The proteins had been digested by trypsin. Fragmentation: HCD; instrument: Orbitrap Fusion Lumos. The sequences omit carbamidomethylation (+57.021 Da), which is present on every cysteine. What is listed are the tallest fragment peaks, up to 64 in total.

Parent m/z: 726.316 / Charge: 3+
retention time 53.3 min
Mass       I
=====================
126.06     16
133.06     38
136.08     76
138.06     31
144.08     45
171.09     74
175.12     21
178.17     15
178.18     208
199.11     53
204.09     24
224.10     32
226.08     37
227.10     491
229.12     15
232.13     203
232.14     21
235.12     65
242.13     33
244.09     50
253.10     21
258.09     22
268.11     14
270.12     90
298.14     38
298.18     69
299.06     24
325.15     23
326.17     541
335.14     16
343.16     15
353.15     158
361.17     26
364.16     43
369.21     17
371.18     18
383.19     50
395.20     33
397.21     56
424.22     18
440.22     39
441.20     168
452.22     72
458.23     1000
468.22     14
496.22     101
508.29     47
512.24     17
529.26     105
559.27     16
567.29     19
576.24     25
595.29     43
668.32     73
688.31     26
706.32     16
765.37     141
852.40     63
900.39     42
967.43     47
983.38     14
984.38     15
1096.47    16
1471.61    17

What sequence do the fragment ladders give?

At charge 3+, a precursor m/z of 726.316 gives a neutral mass of 2175.926 Da.

y ions, from the C-terminus, starting at water plus a proton (19.018):
y1 175.12: +156.10 = R
y2 232.14: +57.02 = G
y3 395.20: +163.06 = Y
y4 508.29: +113.09 = L/I
y5 668.32: +160.03 = C(+57.02)
y6 765.37: +97.05 = P
y7 852.40: +87.03 = S
y8 967.43: +115.03 = D
y9 1096.47: +129.04 = E
y 1471.61: +375.14 = a gap, not read here
Step from the last y ion to MH+: 705.32 = a gap, not read here

From a start of one proton (1.007), the b ions read from the N-terminal end:
b2 244.09: +243.08 = tentatively D + Q, or E + N, or G + W, order unknown
b3 343.16: +99.07 = V
b4 440.22: +97.06 = P
b6 706.32: +266.10 = tentatively E + H, order unknown

From these steps alone: [243.08]VP[266.10][375.14]EDSPCLYGR. L stands for leucine or isoleucine, which have the same mass.

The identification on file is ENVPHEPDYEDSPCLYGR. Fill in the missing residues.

The gap of 243.08 is EN, calculated 243.086.
The gap of 266.10 is HE, calculated 266.102.
The gap of 375.14 is PDY, calculated 375.143.
Peptide mass: 2175.917 Da (calculated).

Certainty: high, 99%
Fragment annotation: 765.37 [y6]; 136.08 [immonium Y]; 668.32 [y5]; 852.40 [y7]; 244.09 [b2]; 383.19 [y6 2+]; 508.29 [y4]; 967.43 [y8]; 900.39 [b8-H2O]; 440.22 [b4]; 226.08 [b2-H2O]; 395.20 [y3]; 688.31 [b6-H2O]; 325.15 [b3-H2O]; 175.12 [y1]; 232.14 [y2]; 1471.61 [y12]; 706.32 [b6]; 559.27 [b5-H2O]; 1096.47 [y9]; 343.16 [b3]